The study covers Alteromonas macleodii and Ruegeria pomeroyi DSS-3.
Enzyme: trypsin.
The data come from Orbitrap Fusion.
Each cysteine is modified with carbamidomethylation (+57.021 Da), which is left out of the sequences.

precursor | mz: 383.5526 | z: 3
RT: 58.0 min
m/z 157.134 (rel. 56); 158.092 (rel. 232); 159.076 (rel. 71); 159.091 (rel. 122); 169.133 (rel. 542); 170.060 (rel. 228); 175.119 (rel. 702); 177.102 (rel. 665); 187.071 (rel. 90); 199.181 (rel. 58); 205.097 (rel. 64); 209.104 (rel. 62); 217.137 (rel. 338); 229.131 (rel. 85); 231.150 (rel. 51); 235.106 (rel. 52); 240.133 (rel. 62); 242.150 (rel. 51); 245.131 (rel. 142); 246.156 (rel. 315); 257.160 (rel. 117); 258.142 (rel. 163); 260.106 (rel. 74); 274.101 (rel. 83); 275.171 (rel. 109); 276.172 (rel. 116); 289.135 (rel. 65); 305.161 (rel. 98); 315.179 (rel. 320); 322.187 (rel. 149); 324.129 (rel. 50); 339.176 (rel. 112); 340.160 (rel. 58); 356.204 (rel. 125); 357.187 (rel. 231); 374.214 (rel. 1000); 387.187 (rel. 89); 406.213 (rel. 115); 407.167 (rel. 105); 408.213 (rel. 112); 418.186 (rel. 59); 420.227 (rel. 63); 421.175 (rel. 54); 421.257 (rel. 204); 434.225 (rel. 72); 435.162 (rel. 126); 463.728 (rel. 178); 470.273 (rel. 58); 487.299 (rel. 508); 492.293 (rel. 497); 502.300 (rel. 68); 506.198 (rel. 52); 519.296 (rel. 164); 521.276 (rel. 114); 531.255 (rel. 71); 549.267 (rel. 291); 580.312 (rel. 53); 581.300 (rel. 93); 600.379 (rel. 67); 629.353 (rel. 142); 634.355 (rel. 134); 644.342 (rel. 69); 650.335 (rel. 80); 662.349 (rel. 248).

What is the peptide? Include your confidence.
KFSGELLQAR
P(correct): 99%

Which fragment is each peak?
158.09 y1-NH3, 175.12 y1, 229.13 y2-NH3, 246.16 y2, 276.17 b2, 356.20 y3-H2O, 357.19 y3-NH3, 374.21 y3, 387.19 internal-SGEL, 420.23 b4, 421.18 internal-FSGE, 470.27 y4-NH3, 487.30 y4, 521.28 a5, 531.26 b5-H2O, 549.27 b5, 600.38 y5, 634.36 a6, 644.34 b6-H2O, 662.35 b6

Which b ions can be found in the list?
b2, b4, b5 and b6.